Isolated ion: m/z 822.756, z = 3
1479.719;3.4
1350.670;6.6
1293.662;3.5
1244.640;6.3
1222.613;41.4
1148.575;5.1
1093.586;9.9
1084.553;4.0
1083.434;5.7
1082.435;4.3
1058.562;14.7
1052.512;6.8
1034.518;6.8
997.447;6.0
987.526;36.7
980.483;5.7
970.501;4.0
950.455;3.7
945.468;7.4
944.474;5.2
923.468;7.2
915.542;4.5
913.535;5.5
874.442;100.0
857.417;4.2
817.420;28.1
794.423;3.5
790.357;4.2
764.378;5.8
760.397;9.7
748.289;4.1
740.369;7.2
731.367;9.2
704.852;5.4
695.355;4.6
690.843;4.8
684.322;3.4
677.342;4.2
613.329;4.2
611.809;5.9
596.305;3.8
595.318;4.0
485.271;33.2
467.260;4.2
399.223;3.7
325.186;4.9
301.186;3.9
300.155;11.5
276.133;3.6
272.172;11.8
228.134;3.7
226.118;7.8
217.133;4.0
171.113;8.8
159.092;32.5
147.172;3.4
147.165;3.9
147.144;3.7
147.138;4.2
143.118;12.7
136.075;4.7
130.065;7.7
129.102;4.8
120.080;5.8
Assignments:
* 301.186 = y_3 +GPK
* 485.271 = y_5 +PS
* 613.329 = y_6 +Q
* 760.397 = y_7 +F
* 817.420 = y_8 +G
* 874.442 = y_9 +G
* 987.526 = y_10 +L
* 1058.562 = y_11 +A
* 1244.640 = y_12 +W
* 1034.518 = y_19++
* 1148.575 = y_21++ +EV
* 171.113 = b_2 +AV
* 300.155 = b_3 +E
* 399.223 = b_4 +V
* 980.483 = b_9
* 1222.613 = b_11 +IE
* 611.809 = b_11++
* 704.852 = b_12++ +W
* 1479.719 = b_13 +A
* 740.369 = b_13++
* 129.102 = y_1-H2O
* 467.260 = y_5-H2O
* 595.318 = y_6-H2O
* 596.305 = y_6-NH3
* 857.417 = y_9-NH3
* 731.367 = b_13-H2O++
* 143.118 = a_2
* 226.118 = int. N[-17.0265]K
* 228.134 = int. VQ
* 276.133 = int. FQ
* 120.080 = immonium F
* 159.092 = immonium W
First choice: AVEVQN[-17.0265]KPMIEWALGGFQPSGPK (possible, 50%); else AVEVQ[-17.0265]NKPMIEWALGGFQPSGPK (unlikely, 20%)
Too few site-determining ions to place the modification firmly.
Observed mass: 2465.246 Da

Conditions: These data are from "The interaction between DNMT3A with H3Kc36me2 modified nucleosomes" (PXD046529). The sample was obtained from Homo sapiens. Recorded for this sample: material: recombinant DNMT3A1 (1-427) in complex with H3Kc36me2 nucleosomes; treatment: EDC/sulfo-NHS cross-linking; extract: gel bands above DNMT3A1 1-427, tryptic digest. Protein digestion was performed with trypsin. Spectrometer: Orbitrap Fusion Lumos.